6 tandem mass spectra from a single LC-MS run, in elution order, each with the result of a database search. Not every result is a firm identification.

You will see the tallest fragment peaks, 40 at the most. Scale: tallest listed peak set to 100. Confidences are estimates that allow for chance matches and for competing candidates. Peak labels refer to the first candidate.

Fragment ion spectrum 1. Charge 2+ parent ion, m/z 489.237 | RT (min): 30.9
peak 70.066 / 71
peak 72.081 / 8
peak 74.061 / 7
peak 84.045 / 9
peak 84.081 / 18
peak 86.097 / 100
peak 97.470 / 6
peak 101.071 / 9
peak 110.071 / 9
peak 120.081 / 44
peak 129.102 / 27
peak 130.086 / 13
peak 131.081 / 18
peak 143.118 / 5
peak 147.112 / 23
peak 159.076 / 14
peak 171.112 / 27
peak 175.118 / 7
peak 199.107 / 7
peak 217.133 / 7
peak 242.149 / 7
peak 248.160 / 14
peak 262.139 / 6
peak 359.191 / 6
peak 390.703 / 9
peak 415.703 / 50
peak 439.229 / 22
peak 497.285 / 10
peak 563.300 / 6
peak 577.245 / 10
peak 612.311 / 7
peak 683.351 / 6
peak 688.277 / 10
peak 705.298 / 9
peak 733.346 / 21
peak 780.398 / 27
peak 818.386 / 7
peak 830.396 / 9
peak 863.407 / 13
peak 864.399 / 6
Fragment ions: 147.112: y1 +K; 248.160: y2 +T; 733.346: y6; 830.396: y7 +P; 415.703: y7^2; 129.102: y1-H2O; 130.086: y1-NH3; 359.191: y3-NH3; 217.133: a2; 70.066: immonium P; 74.061: immonium T; 84.045: immonium Q-NH3; 84.081: immonium K-NH3; 101.071: immonium Q; 120.081: immonium F
Interpretation: FPN[Deamidated]QNQTK
Assignment confidence: 30%
Next best: FPNQN[Deamidated]QTK (25%); FPNQ[Deamidated]NQTK (20%); FPNQNQ[Deamidated]TK (20%)
Same sequence; the site is what is uncertain.

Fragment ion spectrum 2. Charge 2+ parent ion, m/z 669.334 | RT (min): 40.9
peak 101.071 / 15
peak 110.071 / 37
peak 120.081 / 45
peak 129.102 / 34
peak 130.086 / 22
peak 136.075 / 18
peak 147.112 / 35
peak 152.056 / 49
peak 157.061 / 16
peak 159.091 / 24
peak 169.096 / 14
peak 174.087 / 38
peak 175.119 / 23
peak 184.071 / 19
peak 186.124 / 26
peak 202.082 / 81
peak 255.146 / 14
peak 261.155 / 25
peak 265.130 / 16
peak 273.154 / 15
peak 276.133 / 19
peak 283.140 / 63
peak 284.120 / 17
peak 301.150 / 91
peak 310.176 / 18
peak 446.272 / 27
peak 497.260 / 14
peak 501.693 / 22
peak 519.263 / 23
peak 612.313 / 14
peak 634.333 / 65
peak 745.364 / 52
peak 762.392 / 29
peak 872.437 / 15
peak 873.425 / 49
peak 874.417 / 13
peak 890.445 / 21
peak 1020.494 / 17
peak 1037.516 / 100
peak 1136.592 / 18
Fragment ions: 147.112: y1 +K; 261.155: y2 +N; 446.272: y3 +K[Carbamidomethyl]; 634.333: y5 +GM; 762.392: y6 +Q; 890.445: y7 +Q; 1037.516: y8 +F; 519.263: y8^2; 1136.592: y9 +V; 612.313: y10^2 +S; 202.082: b2 +NS; 301.150: b3 +V; 129.102: y1-H2O; 130.086: y1-NH3; 745.364: y6-NH3; 873.425: y7-NH3; 1020.494: y8-NH3; 184.071: b2-H2O; 283.140: b3-H2O; 284.120: b3-NH3; 174.087: a2; 273.154: a3; 276.133: int. FQ; 101.071: immonium Q; 120.081: immonium F
Interpretation: NSVFQQGMK[Carbamidomethyl]NK
Assignment confidence: 75%
Next best: other (25%)

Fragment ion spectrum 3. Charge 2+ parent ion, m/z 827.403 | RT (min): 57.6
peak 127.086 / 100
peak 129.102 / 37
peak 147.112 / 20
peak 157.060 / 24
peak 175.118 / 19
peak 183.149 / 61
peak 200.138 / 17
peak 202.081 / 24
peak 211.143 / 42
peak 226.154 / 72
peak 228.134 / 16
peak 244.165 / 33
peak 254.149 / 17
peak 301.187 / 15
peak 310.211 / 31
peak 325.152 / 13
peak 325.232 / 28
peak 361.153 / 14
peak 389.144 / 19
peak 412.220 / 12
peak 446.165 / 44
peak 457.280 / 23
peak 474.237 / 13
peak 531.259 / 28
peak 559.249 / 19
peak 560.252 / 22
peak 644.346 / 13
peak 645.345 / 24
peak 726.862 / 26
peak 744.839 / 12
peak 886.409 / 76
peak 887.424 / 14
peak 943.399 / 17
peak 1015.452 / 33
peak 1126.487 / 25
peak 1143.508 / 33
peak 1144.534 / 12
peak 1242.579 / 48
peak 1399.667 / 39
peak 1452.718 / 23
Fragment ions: 147.112: y1 +K; 244.165: y2 +P; 886.409: y8; 1015.452: y9 +E; 1143.508: y10 +Q; 1242.579: y11 +V; 1452.718: y13 +PI; 726.862: y13^2; 202.081: b2 +[Carbamidomethyl]-GS; 412.220: b4 +PI; 129.102: y1-H2O; 226.154: y2-H2O; 1126.487: y10-NH3; 310.211: int. PIV
Interpretation: [Carbamidomethyl]-GSPIVQEPEEASEPK
Assignment confidence: 60%
Next best: other (40%)

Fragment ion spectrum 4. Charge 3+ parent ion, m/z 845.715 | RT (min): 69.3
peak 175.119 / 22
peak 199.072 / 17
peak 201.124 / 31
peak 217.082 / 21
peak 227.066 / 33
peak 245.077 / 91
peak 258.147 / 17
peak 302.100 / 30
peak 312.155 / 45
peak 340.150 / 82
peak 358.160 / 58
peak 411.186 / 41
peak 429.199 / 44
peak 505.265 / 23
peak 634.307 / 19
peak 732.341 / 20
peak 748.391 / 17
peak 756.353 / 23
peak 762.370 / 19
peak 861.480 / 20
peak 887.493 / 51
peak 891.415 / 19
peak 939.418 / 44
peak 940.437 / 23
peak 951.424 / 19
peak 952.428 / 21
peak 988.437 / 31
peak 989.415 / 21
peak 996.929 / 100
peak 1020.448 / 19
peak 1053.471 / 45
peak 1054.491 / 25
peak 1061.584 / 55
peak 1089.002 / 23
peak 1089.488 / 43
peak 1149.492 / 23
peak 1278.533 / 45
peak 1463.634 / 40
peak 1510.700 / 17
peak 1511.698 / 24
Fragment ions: 505.265: y4; 634.307: y5 +E; 762.370: y6 +Q; 891.415: y7 +E; 1020.448: y8 +E; 1149.492: y9 +E; 1278.533: y10 +E; 1463.634: y12 +GK; 732.341: y12^2; 939.418: y16^2; 996.929: y17^2 +N[Deamidated]; 1053.471: y18^2 +I; 1089.002: y19^2 +A; 245.077: b2 +ED; 358.160: b3 +I; 429.199: b4 +A; 258.147: y2-H2O; 227.066: b2-H2O; 340.150: b3-H2O; 411.186: b4-H2O; 217.082: a2; 302.100: int. N[Deamidated]GE
Interpretation: EDIAIN[Deamidated]GEVEGKEEEEQETQEK via the M+1 peak
Assignment confidence: 90%
Calculated monoisotopic mass: 2533.1191 Da
Intensity explained: 63%
Backbone bonds with an ion: 13 of 21

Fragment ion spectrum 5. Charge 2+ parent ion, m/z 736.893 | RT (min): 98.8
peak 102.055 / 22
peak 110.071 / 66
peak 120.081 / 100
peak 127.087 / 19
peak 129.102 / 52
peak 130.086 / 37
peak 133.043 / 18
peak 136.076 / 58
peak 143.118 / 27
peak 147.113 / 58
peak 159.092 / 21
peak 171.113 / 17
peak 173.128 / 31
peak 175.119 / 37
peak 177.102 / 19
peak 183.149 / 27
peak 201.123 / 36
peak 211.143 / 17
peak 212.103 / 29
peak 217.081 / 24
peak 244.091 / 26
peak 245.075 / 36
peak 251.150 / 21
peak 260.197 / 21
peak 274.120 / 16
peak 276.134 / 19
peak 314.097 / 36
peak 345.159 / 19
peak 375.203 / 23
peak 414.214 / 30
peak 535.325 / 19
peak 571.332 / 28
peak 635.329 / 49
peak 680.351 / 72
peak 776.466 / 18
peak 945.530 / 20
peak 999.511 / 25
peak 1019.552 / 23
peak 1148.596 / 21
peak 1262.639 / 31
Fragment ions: 147.113: y1 +K; 260.197: y2 +I; 535.325: y4 +FQ; 776.466: y6 +LQ; 1019.552: y8 +NE; 1148.596: y9 +E; 1262.639: y10 +N; 680.351: y11^2 +P; 211.143: b2 +IP; 129.102: y1-H2O; 130.086: y1-NH3; 183.149: a2; 102.055: immonium E; 120.081: immonium F
Interpretation: IPNENELQFQIK
Assignment confidence: 99%
Calculated monoisotopic mass: 1471.7671 Da
Intensity explained: 41%
Backbone bonds with an ion: 8 of 11

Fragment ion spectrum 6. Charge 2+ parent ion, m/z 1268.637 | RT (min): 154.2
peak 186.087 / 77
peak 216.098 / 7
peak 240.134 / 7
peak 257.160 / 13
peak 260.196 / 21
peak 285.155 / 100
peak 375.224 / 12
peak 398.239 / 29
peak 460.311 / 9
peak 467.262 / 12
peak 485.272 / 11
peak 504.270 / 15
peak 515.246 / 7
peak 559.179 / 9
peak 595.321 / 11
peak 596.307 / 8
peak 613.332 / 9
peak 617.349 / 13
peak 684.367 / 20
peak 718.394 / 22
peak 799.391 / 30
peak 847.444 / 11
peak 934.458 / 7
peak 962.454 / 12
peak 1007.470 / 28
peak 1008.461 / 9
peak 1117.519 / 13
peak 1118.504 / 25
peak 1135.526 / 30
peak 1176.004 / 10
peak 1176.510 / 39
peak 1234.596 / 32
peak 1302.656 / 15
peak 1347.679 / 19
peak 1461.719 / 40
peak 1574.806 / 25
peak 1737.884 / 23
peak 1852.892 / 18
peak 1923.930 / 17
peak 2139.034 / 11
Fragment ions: 260.196: y2 +LK; 375.224: y3 +D; 504.270: y4 +E; 617.349: y5 +L; 718.394: y6 +T; 847.444: y7 +E; 1007.470: y8 +C[Carbamidomethyl]; 1135.526: y9 +Q; 1234.596: y10 +V; 1347.679: y11 +L; 1461.719: y12 +N; 1574.806: y13 +L; 1737.884: y14 +Y; 1852.892: y15 +D; 1923.930: y16 +A; 2139.034: y18 +SQ; 186.087: b2 +[Carbamidomethyl]-AG; 285.155: b3 +V; 398.239: b4 +L; 485.272: b5 +S; 613.332: b6 +Q; 684.367: b7 +A; 799.391: b8 +D; 962.454: b9 +Y; 1302.656: b12 +LNL; 1117.519: y9-H2O; 1118.504: y9-NH3; 467.262: b5-H2O; 595.321: b6-H2O; 596.307: b6-NH3; 257.160: a3; 934.458: a9; 216.098: int. SQ
Interpretation: [Carbamidomethyl]-AGVLSQADYLNLVQC[Carbamidomethyl]ETLEDLK
Assignment confidence: 75%
Next best: other (25%)

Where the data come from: Sample origin: Mus musculus. The sample: genotype: wild type. Proteolysis was carried out with trypsin. For these measurements the instrument was Q Exactive Plus and fragmentation was done by HCD.